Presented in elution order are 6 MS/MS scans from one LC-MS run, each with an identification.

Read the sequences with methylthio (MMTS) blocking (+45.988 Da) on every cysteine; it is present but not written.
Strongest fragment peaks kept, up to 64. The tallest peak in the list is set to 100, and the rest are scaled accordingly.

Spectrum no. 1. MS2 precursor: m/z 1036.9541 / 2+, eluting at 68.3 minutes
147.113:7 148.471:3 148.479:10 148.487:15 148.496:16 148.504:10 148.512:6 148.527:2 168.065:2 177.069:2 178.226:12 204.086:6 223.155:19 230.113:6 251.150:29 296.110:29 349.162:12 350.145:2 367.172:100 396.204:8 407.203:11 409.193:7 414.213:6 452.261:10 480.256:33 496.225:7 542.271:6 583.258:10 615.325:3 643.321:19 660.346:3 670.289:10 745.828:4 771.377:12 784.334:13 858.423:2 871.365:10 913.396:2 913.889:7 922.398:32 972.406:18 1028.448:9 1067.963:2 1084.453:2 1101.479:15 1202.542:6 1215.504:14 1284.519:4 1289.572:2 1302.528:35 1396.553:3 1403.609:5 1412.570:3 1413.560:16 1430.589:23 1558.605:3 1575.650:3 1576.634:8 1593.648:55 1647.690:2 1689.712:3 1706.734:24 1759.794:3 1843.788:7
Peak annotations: y1 +K = 147.113; y2 +C = 296.110; y3 +I = 409.193; y4 +S = 496.225; y5 +S = 583.258; y6 +S = 670.289; y7 +N = 784.334; y8 +S = 871.365; y9 +T = 972.406; y11 +NE = 1215.504; y12 +S = 1302.528; y13 +Q = 1430.589; y14 +Y = 1593.648; y15 +L = 1706.734; y16 +H = 1843.788; y16(2+) = 922.398; b2 +TQ = 230.113; b3 +H = 367.172; b4 +L = 480.256; b5 +Y = 643.321; b6 +Q = 771.377; b10 = 1202.542; b11 +S = 1289.572; b12 +N = 1403.609; b13(2+) +S = 745.828; y12-H2O = 1284.519; y13-H2O = 1412.570; y13-NH3 = 1413.560; y14-H2O = 1575.650; y14-NH3 = 1576.634; y15-NH3 = 1689.712; y16-H2O(2+) = 913.396; y16-NH3(2+) = 913.889; b3-H2O = 349.162; b3-NH3 = 350.145; b15-NH3 = 1647.690; b16-H2O = 1759.794; a4 = 452.261; a5 = 615.325; precursor-NH3(2+) = 1028.448; int. HL-CO = 223.155; int. HL = 251.150; int. HLY = 414.213; int. QHLY = 542.271
Candidate peptides:
#1 TQHLYQSNETSNSSSICK: 99%
PTMs: only the fixed ones
Elemental formula: C83H133N25O33S2
Matched intensity: 82%
Bonds covered: 15 of 17
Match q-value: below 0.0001
Precursor neutral mass: 2071.894 Da
Order not fixed by the main ion series: T1-Q2, N8-E9

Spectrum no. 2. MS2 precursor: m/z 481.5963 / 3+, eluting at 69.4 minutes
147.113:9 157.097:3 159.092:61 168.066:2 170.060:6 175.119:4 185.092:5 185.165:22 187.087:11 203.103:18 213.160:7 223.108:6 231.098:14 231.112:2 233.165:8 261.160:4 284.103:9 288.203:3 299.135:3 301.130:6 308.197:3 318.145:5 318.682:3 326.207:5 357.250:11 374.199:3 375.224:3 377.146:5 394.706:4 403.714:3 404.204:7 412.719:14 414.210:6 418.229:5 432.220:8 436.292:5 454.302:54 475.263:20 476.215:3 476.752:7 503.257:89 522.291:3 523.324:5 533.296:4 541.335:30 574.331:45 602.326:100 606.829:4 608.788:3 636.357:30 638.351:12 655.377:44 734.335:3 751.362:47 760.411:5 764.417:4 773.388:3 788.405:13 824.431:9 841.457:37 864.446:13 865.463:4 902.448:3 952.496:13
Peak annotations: y1 +K = 147.113; y3 +PL = 357.250; y4 +P = 454.302; y5 +S = 541.335; y6 +N = 655.377; y7 +W = 841.457; b4 = 432.220; b5 +A = 503.257; b6 +V = 602.326; b7 +W = 788.405; b7(2+) = 394.706; b8 +N = 902.448; y4-H2O = 436.292; y5-H2O = 523.324; y6-NH3 = 638.351; y7-NH3 = 824.431; y7-NH3(2+) = 412.719; b4-H2O = 414.210; a5 = 475.263; a6 = 574.331; a7 = 760.411; int. SP-CO = 157.097; int. SP = 185.092; int. NSP = 299.135; int. WN = 301.130; int. PPL = 308.197; immonium W = 159.092
Candidate peptides:
#1 RTSSAVWNSPPLK: 99%
PTMs: none
Elemental formula: C64H103N19O19
Matched intensity: 67%
Bonds covered: 8 of 12
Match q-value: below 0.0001
Precursor neutral mass: 1441.767 Da
Order not fixed by the main ion series: R1-S4, P11-L12

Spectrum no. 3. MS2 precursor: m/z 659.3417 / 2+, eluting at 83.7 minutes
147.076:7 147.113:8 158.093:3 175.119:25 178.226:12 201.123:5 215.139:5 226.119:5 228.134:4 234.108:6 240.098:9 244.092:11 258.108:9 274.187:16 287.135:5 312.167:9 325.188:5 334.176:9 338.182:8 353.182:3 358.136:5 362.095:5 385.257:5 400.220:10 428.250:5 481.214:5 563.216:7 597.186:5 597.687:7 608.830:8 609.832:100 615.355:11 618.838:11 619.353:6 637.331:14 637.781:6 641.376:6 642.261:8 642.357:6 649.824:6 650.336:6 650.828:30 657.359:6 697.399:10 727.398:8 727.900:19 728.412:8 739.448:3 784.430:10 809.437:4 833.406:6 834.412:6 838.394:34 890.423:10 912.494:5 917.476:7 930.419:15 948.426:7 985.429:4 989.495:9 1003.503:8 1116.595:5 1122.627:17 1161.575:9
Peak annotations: y1 +R = 175.119; y11 = 1161.575; b7 = 739.448; b9 +CT = 989.495; y1-NH3 = 158.093; y3-NH3 = 312.167; precursor-H2O(2+) = 650.336; precursor-NH3(2+) = 650.828
Candidate peptides:
#1 RGAEIIVCTPGR: 90%
PTMs: only the fixed ones
Elemental formula: C54H96N18O16S2
Matched intensity: 14%
Bonds covered: 4 of 11
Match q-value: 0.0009
Precursor neutral mass: 1316.669 Da
Order not fixed by the main ion series: G2-V7, C8-T9, P10-G11

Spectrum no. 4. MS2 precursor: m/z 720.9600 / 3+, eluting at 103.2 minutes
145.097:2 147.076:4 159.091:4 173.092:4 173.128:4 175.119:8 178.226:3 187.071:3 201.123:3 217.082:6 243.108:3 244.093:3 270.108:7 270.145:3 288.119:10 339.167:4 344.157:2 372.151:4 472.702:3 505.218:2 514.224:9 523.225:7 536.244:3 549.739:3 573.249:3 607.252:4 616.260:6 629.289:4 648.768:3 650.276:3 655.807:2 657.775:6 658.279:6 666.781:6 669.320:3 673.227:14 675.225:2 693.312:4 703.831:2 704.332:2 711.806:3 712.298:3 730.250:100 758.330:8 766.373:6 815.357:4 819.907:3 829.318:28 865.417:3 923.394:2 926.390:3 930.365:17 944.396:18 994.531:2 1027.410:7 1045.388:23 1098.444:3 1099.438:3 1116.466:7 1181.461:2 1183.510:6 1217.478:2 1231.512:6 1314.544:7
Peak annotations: y1 +R = 175.119; y5 = 673.227; y6 +G = 730.250; y7 +V = 829.318; y8 +T = 930.365; y9 +D = 1045.388; y11 +TA = 1217.478; b3 +AGN = 243.108; b4 +E = 372.151; b6 +KE = 629.289; b7 +E = 758.330; b8 +G = 815.357; b9 +E = 944.396; b9(2+) = 472.702; b10(2+) +T = 523.225; b12 +AD = 1231.512; b12(2+) = 616.260; b13(2+) +T = 666.781; b9-H2O = 926.390; b10-H2O(2+) = 514.224; b11-H2O(2+) = 549.739; b12-H2O(2+) = 607.252; b13-H2O = 1314.544; b13-H2O(2+) = 657.775; a4 = 344.157; int. TA-CO = 145.097; int. TA = 173.092; int. TV-CO = 173.128; int. EG = 187.071; int. TV = 201.123; int. DT = 217.082; int. NE = 244.093; int. GET-H2O = 270.108; int. GET = 288.119; b13-H2O(2+) isotope = 658.279
Candidate peptides:
#1 AGNEKEEGETADTVGCCSLR: 99%
PTMs: only the fixed ones
Elemental formula: C82H137N25O35S4
Matched intensity: 78%
Bonds covered: 13 of 19
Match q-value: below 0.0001
Precursor neutral mass: 2159.858 Da
Order not fixed by the main ion series: A1-N3, K5-E6, C16-L19

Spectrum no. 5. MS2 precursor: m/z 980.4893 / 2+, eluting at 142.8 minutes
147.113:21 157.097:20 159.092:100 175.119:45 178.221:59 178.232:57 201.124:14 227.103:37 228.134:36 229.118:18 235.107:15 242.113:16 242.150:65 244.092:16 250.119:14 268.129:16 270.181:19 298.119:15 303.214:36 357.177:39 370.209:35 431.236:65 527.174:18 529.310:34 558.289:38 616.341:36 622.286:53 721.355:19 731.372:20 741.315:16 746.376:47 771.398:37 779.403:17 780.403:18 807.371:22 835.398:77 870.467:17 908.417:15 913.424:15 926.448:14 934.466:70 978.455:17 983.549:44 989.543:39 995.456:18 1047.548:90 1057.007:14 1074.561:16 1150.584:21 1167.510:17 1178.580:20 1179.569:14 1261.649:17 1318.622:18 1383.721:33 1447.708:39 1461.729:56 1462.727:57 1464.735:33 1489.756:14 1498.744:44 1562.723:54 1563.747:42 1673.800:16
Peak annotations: y1 +K = 147.113; y5 = 622.286; y6 +V = 721.355; y7 +N = 835.398; y8 +V = 934.466; y9 +L = 1047.548; y11 +DV = 1261.649; y13 +GE = 1447.708; y14 +D = 1562.723; b2 +GV = 157.097; b3 +L = 270.181; b9 = 913.424; y5-CH4SO = 558.289; y7-CH4SO = 771.398; y8-CH4SO = 870.467; y9-CH4SO = 983.549; y14-CH4SO = 1498.744; int. LQD = 357.177
Candidate peptides:
#1 GVLQDGEDVLVNVNM(ox)VDK: 99%
PTMs: oxidation on M15
Elemental formula: C82H138N22O31S
Matched intensity: 34%
Bonds covered: 11 of 17
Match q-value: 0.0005
Precursor neutral mass: 1958.964 Da
Order not fixed by the main ion series: G1-V2, G6-E7, D8-V9, N14-D17

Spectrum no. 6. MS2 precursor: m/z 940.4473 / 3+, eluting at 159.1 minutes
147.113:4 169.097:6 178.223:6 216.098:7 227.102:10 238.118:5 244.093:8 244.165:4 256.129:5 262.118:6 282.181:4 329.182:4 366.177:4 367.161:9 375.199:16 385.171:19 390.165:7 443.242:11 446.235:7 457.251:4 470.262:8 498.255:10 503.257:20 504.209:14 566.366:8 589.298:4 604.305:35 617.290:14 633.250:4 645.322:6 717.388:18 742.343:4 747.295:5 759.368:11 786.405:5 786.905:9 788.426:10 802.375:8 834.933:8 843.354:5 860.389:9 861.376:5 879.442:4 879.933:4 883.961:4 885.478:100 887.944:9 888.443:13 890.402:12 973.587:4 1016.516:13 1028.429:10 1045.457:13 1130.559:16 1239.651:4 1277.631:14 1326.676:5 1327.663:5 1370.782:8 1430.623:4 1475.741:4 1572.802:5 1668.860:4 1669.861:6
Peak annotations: y1 +K = 147.113; y5 = 375.199; y6 +A = 446.235; y7 +G = 503.257; y8 +T = 604.305; y9 +I = 717.388; y10 +A = 788.426; y11 +P = 885.478; y11(2+) = 443.242; y12 +M = 1016.516; y13 +N = 1130.559; y14 +F = 1277.631; y19(2+) = 887.944; b2 +NE = 244.093; b5 +PEY = 633.250; b6 +N = 747.295; b9 +IGQ = 1045.457; b7-NH3 = 843.354; b9-NH3 = 1028.429; a2 = 216.098; int. PA = 169.097; int. EP = 227.102; int. PGT-H2O = 238.118; int. PGT = 256.129; int. FN = 262.118; int. PAI = 282.181; int. PGTE = 385.171; int. PEY = 390.165; int. PGTEI = 498.255; int. PEYN = 504.209; int. PEYNI = 617.290; int. PGTEIF = 645.322; y19(2+) isotope = 888.443
Candidate peptides:
#1 NEPEYNIGQPGTEIFNMPAITGAGGGGK: 99%
PTMs: none
Elemental formula: C122H187N33O42S
Matched intensity: 71%
Bonds covered: 15 of 27
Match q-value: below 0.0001
Precursor neutral mass: 2818.320 Da
Order not fixed by the main ion series: N1-E2, P3-Y5, I7-Q9, P10-I14

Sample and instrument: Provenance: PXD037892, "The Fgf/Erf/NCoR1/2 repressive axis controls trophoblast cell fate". Organism: Mus musculus. The sample: strain: TSGFP trophoblast stem cell line; material: trophoblast stem cells; genotype: Tbl1x-3xFlag overexpression; treatment: PD0325901; dose: 3 µM; extract: anti-FLAG co-immunoprecipitation of nuclear extract, on-bead digest; method: Orbitrap Fusion Lumos. Proteins were cut into peptides with trypsin. Spectra were acquired by HCD fragmentation.